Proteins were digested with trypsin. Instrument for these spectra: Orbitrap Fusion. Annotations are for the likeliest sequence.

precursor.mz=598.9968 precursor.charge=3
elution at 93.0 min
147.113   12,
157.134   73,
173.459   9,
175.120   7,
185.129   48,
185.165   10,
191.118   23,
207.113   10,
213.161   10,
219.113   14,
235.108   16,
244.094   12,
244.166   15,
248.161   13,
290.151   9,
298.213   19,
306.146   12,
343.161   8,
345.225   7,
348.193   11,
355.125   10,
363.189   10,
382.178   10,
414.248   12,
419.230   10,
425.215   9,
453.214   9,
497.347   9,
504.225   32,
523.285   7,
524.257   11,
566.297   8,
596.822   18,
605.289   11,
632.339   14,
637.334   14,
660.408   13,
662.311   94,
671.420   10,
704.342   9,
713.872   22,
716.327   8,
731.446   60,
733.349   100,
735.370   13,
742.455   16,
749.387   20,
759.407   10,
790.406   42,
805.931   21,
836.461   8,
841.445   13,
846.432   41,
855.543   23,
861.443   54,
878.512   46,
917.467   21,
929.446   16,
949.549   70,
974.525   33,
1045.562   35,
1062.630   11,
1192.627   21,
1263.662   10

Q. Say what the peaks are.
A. {"a2": 157.13, "y8": 861.44, "b2": 185.13, "y7": 790.41, "y10": 1045.56, "y9": 974.53, "y13++": 713.87, "y15++": 805.93, "y11": 1192.63, "y14++": 749.39, "b3": 298.21, "y11++": 596.82, "y12++": 632.34, "internal AYA": 306.15, "y1": 147.11, "internal LAY": 348.19, "internal LAYA": 419.23, "y12": 1263.66, "internal YAF": 382.18, "internal AYAF": 453.21, "internal AFA": 290.15, "y10++": 523.29}

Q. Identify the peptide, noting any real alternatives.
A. ALLAYAFALAGNQDTKK
Confidence: confident, 98%
Could also be: none

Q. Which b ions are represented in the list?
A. b2 and b3.

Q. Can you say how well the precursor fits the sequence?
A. Theoretical m/z = 598.9965, thus error = +0.5 ppm.